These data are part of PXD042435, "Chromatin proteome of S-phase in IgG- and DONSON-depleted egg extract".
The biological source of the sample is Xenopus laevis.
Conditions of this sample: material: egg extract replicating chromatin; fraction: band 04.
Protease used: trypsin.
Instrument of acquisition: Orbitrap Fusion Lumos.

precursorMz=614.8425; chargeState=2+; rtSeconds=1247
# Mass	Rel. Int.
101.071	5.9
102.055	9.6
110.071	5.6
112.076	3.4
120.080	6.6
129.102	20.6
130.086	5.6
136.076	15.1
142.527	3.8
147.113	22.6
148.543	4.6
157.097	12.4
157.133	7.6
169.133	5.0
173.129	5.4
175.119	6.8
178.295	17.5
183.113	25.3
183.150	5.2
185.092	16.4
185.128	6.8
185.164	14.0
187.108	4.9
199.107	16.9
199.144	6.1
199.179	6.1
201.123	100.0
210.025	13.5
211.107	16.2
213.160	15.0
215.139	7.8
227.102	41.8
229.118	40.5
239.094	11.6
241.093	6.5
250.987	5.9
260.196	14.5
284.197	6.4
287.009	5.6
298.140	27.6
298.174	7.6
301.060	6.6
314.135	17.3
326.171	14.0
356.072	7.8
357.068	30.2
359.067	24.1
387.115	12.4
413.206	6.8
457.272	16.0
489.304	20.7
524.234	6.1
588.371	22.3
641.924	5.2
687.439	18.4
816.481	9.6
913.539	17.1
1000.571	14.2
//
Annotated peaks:
m/z 147.11: y1
m/z 260.20: y2
m/z 489.30: y4
m/z 588.37: y5
m/z 687.44: y6
m/z 816.48: y7
m/z 913.54: y8
m/z 457.27: y8²⁺
m/z 1000.57: y9
m/z 229.12: b2
m/z 413.21: b4
m/z 129.10: y1-H2O
m/z 130.09: y1-NH3
m/z 211.11: b2-H2O
m/z 298.14: b3-H2O
m/z 524.23: b5-H2O
m/z 102.06: a1
m/z 201.12: a2
m/z 157.10: SP-CO internal
m/z 185.09: SP internal
m/z 187.11: VS internal
m/z 199.11: PE-CO internal
m/z 199.14: VV internal
m/z 227.10: PE internal
m/z 314.14: SPE internal
m/z 326.17: PEV internal
m/z 101.07: imm Q
Best hit: EVSPEVVTQLK
How sure: almost certain, 99%
Modified residues: none
Formula: C54H93N13O19
Bonds covered: 8 of 10
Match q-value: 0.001